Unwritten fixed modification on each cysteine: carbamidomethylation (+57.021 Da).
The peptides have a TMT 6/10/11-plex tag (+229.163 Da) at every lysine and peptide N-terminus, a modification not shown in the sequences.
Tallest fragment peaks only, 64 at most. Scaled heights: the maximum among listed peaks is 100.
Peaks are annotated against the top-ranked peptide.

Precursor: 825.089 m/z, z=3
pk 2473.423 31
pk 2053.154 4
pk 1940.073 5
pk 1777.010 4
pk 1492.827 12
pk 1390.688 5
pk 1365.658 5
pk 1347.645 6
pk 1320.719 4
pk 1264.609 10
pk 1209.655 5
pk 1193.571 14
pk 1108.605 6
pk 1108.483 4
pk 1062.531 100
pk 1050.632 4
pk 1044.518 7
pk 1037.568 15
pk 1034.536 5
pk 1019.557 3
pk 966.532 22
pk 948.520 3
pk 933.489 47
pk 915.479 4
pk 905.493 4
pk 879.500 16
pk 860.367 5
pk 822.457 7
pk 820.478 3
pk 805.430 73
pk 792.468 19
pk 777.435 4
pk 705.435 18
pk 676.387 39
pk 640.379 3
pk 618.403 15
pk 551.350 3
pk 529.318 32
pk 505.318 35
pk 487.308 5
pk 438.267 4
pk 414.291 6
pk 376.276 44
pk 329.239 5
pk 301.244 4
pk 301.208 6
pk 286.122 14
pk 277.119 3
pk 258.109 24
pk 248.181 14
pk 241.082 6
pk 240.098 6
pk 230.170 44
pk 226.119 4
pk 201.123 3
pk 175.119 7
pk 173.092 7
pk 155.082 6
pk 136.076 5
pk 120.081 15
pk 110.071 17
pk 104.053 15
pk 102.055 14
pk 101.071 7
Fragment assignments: y1 +K 376.276 | y2 +E 505.318 | y3 +L 618.403 | y4 +S 705.435 | y5 +S 792.468 | y6 +S 879.500 | y7 +S 966.532 | y8 +A 1037.568 | y9 +A 1108.605 | y10 +T 1209.655 | b1 +A 301.208 | b2 +L 414.291 | b3 +D 529.318 | b4 +F 676.387 | b5 +E 805.430 | b6 +Q 933.489 | b7 +E 1062.531 | b8 +M 1193.571 | b9 +A 1264.609 | b10 +T 1365.658 | y2-H2O 487.308 | y7-H2O 948.520 | y8-H2O 1019.557 | b6-H2O 915.479 | b7-H2O 1044.518 | b10-H2O 1347.645 | a5 777.435 | a6 905.493 | a7 1034.536 | internal AT-H2O 155.082 | internal AT 173.092 | internal SL 201.123 | internal EQ-H2O 240.098 | internal EQ 258.109 | internal FE 277.119 | immonium Q 101.071 | immonium E 102.055 | immonium M 104.053 | immonium F 120.081 | whole tag 230.170
Candidates:
1) ALDFEQEMATAASSSSLEK - secure
Intensity explained: 80%
Cleavages seen: 18 of 18
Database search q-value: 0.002
Measured neutral mass: 2472.245 Da
Cleavage: one end was not made by the enzyme
Order not fixed by the main ion series: none

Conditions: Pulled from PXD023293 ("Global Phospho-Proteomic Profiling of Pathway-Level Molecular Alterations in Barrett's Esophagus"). The biological source of the sample is Homo sapiens. The sample: material: esophageal biopsy; multiplexed: Barrett's esophagus, paired adjacent normal and non-Barrett's control biopsies. Digestion: trypsin. Spectrometer: Q Exactive HF-X. Fragment peaks have been charge-reduced to 1+ wherever their charge could be determined.